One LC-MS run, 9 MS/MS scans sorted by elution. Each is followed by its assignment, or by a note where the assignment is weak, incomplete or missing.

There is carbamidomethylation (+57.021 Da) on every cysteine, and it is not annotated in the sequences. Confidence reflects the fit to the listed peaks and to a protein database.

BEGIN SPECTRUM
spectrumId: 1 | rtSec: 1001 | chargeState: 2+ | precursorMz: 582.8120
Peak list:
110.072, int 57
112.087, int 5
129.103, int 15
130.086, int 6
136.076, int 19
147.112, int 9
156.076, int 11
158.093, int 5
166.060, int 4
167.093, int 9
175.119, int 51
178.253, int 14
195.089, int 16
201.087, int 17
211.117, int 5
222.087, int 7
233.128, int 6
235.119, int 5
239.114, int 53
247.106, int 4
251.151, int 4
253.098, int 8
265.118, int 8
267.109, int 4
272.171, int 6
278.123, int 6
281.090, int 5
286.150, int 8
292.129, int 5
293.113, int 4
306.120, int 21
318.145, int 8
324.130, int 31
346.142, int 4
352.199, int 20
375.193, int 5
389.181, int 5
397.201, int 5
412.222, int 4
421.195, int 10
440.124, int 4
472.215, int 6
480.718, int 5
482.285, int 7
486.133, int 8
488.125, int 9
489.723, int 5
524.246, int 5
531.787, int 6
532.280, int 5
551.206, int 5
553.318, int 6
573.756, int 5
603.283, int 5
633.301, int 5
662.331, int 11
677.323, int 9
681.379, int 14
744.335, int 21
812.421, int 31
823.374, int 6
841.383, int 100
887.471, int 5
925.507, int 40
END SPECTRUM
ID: THLMQAIGHR isolated at M+1 (prob. 0.99)
Chemical formula: C49H82N18O13S
Monoisotopic mass: 1162.6029 Da
Intensity explained: 37%
Bonds covered: 7 of 9
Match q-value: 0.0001
Measured neutral mass: 1163.609 Da (M+1 peak)
Order not fixed by the main ion series: I7-H9
Fragment annotation:
ion	m/z
imm H	110.07
imm R-NH3	112.09
y1-NH3	158.09
y1	175.12
a2	211.12
b2	239.11
b3	352.20
y4	482.29
y9^2	531.79
y5	553.32
y6	681.38
y7	812.42
y8	925.51

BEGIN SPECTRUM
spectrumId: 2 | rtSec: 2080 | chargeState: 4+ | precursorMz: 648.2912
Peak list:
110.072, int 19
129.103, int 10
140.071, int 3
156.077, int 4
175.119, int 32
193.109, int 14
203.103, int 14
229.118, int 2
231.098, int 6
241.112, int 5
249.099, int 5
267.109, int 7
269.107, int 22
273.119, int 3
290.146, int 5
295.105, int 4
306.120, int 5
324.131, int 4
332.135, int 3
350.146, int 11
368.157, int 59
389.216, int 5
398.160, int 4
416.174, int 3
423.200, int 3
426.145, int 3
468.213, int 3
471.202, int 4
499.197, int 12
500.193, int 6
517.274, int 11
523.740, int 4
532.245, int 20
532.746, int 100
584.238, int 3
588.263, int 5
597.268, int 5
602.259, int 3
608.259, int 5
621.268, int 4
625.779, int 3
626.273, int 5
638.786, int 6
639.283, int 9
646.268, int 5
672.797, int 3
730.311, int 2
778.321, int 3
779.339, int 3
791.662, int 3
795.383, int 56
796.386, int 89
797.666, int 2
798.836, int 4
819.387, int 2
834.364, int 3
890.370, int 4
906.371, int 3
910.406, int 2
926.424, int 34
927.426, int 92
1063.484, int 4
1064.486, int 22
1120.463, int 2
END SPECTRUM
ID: AKENNIDHAHDFFDESSRDEGR isolated at M+1 (prob. 0.90)
Chemical formula: C107H157N35O41
Monoisotopic mass: 2588.1276 Da
Intensity explained: 9%
Bonds covered: 7 of 21
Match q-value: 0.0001
Measured neutral mass: 2589.136 Da (M+1 peak)
Order not fixed by the main ion series: A1-D7, F12-D14, E15-G21
Fragment annotation:
ion	m/z
imm H	110.07
y1	175.12
y8^2	468.21
y15^3	602.26
y11^2	672.80
y12^2	730.31
y13^2	798.84
y14^2	834.36

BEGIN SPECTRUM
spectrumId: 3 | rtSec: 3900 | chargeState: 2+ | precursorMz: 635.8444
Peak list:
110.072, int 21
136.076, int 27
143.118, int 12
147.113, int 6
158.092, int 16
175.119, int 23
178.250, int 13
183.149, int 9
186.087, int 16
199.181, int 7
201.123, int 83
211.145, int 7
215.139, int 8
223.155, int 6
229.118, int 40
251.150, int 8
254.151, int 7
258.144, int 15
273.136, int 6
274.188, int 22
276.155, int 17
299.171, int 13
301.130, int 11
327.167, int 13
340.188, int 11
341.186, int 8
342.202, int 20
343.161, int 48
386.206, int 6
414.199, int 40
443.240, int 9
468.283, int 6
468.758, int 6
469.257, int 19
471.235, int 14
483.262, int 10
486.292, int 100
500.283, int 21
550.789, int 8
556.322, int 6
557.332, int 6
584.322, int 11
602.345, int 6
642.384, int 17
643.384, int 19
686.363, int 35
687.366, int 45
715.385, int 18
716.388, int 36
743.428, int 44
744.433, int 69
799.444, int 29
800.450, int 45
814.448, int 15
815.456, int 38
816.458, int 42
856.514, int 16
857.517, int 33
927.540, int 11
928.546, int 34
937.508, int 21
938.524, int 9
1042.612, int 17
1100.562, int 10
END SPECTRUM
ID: GIYHLWPEVR isolated at M+1 (prob. 0.99)
Chemical formula: C61H88N16O14
Monoisotopic mass: 1268.6666 Da
Intensity explained: 28%
Bonds covered: 6 of 9
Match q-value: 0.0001
Measured neutral mass: 1269.674 Da (M+1 peak)
Order not fixed by the main ion series: G1-Y3, P7-E8
Fragment annotation:
ion	m/z
imm H	110.07
imm Y	136.08
a2	143.12
y1-NH3	158.09
y1	175.12
y2	274.19
y3-NH3	386.21
a4	443.24
y7^2	468.76
y7^2 iso1	469.26
b4	471.24
y4-NH3	483.26
y4	500.28
a5	556.32
b5	584.32
y5	686.36
y5 iso1	687.37
y6	799.44
y6 iso1	800.45

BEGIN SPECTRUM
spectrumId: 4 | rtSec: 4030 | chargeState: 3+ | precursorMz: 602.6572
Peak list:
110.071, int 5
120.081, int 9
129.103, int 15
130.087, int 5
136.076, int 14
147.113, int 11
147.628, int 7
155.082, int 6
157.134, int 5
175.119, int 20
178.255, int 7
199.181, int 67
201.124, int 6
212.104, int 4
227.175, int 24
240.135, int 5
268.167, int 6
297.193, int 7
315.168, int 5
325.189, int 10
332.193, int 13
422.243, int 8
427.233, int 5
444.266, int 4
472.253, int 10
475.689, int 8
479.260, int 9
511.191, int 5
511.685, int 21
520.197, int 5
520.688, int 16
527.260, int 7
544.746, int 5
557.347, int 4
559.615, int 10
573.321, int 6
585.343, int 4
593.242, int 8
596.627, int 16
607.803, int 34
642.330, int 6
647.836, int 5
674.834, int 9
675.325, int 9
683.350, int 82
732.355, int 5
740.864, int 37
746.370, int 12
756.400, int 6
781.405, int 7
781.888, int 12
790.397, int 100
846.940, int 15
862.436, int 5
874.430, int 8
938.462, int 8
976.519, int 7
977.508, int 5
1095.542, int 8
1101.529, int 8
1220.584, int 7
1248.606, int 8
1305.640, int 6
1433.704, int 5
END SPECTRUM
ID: IIVN(+0.98)NRPLNEYFGQK (prob. 0.95)
Chemical formula: C82H128N22O24
Monoisotopic mass: 1804.9472 Da
Intensity explained: 56%
Bonds covered: 9 of 14
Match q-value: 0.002
Measured neutral mass: 1804.950 Da
Order not fixed by the main ion series: N5-R6, P7-E10, G13-Q14
Fragment annotation:
ion	m/z
imm F	120.08
y1-H2O	129.10
y1-NH3	130.09
imm Y	136.08
y1	147.11
a2	199.18
b2	227.18
y4^2	240.14
y3-NH3	315.17
internal PLN	325.19
y3	332.19
y4	479.26
y5	642.33
y11-NH3^2	674.83
y11^2	683.35
y12-NH3^2	732.36
y12^2	740.86
y13-NH3^2	781.89
y13^2	790.40
y14^2	846.94
y9	1095.54

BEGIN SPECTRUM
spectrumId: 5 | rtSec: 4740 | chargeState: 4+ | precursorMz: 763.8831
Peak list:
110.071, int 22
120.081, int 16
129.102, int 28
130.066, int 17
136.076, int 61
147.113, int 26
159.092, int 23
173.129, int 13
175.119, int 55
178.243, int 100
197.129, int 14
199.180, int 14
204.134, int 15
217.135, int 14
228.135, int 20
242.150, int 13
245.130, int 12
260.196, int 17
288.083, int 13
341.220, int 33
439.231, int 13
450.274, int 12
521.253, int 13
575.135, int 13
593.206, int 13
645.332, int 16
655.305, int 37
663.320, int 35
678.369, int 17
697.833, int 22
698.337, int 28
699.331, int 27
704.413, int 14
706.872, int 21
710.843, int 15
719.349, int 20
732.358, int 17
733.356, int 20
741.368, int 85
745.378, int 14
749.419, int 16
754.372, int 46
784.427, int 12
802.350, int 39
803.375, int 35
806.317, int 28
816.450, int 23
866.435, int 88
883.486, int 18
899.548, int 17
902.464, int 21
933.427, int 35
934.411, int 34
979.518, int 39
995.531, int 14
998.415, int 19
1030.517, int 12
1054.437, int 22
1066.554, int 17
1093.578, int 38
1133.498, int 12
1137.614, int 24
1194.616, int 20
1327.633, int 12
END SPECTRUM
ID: GSPAHAAAVN(+0.98)GDTVGDPFKDTSGPAMNILIK (prob. 0.60); else none of these (prob. 0.40)
Measured neutral mass: 3051.503 Da
Fragment annotation:
ion	m/z
imm H	110.07
imm F	120.08
y1-H2O	129.10
y1	147.11
y2	260.20
y8^2	450.27
b6	521.25
b8	663.32
y15^2	816.45
y8	899.55
y17^2	902.46
b13-NH3	1133.50

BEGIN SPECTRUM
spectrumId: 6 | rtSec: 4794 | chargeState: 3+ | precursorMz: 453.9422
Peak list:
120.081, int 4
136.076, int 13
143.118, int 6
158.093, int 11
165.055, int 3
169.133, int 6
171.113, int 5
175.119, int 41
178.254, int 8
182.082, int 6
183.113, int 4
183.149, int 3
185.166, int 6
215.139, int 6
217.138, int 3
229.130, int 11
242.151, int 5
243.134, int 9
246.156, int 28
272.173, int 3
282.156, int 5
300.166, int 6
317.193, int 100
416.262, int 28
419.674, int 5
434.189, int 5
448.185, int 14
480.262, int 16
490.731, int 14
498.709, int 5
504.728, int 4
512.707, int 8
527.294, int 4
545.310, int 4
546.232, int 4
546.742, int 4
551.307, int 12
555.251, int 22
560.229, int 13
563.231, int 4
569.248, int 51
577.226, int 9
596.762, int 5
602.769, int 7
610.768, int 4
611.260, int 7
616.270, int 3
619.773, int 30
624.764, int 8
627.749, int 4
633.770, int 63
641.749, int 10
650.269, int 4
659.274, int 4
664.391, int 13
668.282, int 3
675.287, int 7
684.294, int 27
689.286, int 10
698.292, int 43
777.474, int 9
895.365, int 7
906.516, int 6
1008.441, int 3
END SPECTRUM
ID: AGLVLEILAAHPR (prob. 0.90)
Chemical formula: C62H106N18O16
Monoisotopic mass: 1358.8034 Da
Intensity explained: 13%
Bonds covered: 7 of 12
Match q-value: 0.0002
Measured neutral mass: 1358.805 Da
Termini: one end was not made by the enzyme
Order not fixed by the main ion series: A1-L3, V4-L5, A9-H11
Fragment annotation:
ion	m/z
y1-NH3	158.09
y1	175.12
b3	242.15
y2	272.17
y5	551.31
y6	664.39
y7	777.47
y8	906.52

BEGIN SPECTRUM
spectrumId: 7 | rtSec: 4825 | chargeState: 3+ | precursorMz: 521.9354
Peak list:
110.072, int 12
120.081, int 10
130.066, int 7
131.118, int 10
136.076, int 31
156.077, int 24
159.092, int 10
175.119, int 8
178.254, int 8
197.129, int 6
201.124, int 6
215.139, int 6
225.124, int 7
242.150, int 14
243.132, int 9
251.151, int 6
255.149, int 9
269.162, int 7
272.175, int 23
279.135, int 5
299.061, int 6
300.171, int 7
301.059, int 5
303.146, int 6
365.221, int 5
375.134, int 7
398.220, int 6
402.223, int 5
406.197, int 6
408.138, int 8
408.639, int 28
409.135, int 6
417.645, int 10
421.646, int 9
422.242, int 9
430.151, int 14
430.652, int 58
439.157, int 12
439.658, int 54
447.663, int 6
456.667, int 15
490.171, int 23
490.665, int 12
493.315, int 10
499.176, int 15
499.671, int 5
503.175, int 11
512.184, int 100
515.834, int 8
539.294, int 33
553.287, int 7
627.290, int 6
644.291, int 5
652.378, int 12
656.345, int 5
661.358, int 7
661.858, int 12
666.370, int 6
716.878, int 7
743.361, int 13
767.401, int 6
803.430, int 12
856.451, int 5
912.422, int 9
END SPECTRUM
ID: FNHLDLGDID(-18.01)GIPR (prob. 0.40); else none of these (prob. 0.60)
Measured neutral mass: 1562.784 Da
Fragment annotation:
ion	m/z
imm H	110.07
imm F	120.08
y1	175.12
y2	272.18
y5	539.29
b5	627.29
y6	652.38
y7	767.40
b8	912.42

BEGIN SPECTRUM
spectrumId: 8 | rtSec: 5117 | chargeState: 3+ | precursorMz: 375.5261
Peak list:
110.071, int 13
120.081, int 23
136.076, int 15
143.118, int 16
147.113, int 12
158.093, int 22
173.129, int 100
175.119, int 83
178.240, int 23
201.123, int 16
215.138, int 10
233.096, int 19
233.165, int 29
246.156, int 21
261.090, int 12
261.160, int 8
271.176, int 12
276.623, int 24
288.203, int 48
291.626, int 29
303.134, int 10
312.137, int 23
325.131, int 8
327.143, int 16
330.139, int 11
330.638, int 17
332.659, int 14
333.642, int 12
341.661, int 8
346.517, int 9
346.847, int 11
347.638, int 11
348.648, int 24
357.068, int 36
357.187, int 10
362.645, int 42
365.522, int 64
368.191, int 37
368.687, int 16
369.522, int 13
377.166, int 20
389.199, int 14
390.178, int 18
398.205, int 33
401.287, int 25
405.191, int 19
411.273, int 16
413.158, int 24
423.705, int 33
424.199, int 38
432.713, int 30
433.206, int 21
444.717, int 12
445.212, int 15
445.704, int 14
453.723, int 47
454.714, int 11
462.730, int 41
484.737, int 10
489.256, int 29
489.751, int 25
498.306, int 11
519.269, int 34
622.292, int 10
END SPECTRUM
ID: SLELENLLR and a calcium ion in place of two protons (+37.947 Da), position not fixed by the fragments (prob. 0.90)
Measured neutral mass: 1123.556 Da
Fragment annotation:
ion	m/z
y1-NH3	158.09
a2	173.13
y1	175.12
b2	201.12
y2-NH3	271.18
y2	288.20
y5-H2O^2	332.66
y5^2	341.66
y8^3	346.52
prec-H2O^3	369.52
y6-H2O^2	389.20
y6^2	398.21
y3	401.29
y7-H2O^2	453.72
y7^2	462.73
y4-NH3	498.31
y8^2	519.27

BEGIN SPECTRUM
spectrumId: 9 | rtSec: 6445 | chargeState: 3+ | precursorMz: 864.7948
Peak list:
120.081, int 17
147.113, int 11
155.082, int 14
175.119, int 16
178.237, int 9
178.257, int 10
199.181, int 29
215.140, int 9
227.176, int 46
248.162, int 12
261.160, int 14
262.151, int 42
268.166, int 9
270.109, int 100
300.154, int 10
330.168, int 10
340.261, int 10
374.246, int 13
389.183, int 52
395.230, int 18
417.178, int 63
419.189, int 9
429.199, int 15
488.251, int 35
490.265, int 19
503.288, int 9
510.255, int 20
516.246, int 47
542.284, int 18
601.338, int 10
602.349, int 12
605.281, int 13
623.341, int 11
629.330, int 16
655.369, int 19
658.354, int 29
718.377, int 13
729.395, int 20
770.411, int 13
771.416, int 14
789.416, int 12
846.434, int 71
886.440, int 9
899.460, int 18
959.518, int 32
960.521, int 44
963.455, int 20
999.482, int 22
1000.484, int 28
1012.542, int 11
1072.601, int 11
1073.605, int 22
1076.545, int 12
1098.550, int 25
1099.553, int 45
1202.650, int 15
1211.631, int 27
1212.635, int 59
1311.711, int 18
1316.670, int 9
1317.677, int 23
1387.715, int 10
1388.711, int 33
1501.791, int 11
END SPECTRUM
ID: LTDLAFTTPSLELLLSM(+15.99)APVTADR isolated at M+1 (prob. 0.85); else none of these (prob. 0.15)
Chemical formula: C115H191N27O38S
Monoisotopic mass: 2590.3564 Da
Intensity explained: 11%
Bonds covered: 7 of 23
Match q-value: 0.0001
Measured neutral mass: 2591.363 Da (M+1 peak)
Order not fixed by the main ion series: L1-T2, L4-L14, S16-M17, P19-D23
Fragment annotation:
ion	m/z
imm F	120.08
y1	175.12
b2	215.14
b3	330.17
y6	658.35
y7	729.40
y9-CH4SO	899.46
y9	963.46
y10-CH4SO	1012.54
y10	1076.55

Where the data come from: Species sampled: Moorella thermoacetica ATCC 39073. Recorded for this sample: strain: ATCC 39073. Peptides were generated by digestion with trypsin. Setup: Orbitrap Fusion Lumos, HCD.